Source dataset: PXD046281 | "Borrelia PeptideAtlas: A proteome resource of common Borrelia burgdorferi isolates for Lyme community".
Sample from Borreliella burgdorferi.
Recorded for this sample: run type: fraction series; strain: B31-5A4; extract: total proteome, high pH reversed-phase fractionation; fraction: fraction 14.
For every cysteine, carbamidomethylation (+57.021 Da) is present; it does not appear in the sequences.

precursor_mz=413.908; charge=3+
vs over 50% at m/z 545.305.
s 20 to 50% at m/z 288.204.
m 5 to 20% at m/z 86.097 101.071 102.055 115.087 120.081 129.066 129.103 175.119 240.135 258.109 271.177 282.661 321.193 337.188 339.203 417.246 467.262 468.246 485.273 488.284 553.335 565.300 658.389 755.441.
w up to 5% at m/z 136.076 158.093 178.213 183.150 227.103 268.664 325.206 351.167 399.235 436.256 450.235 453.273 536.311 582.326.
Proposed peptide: [Acetyl]-KKTYIFEIR 99%
Elemental formula: C59H94N14O15
Theoretical neutral mass: 1238.7023 Da
Explained intensity: 62%
Neutral mass: 1238.702 Da
Assigned peaks: 175.119 [y1] | 288.204 [y2] | 417.246 [y3] | 282.661 [y4++] | 339.203 [y5++] | 158.093 [y1-NH3] | 271.177 [y2-NH3] | 399.235 [y3-H2O] | 545.305 [b4-H2O] | 658.389 [b5-H2O] | 468.246 [b7-NH3++] | 86.097 [imm L/I] | 102.055 [imm E] | 120.081 [imm F] | 136.076 [imm Y]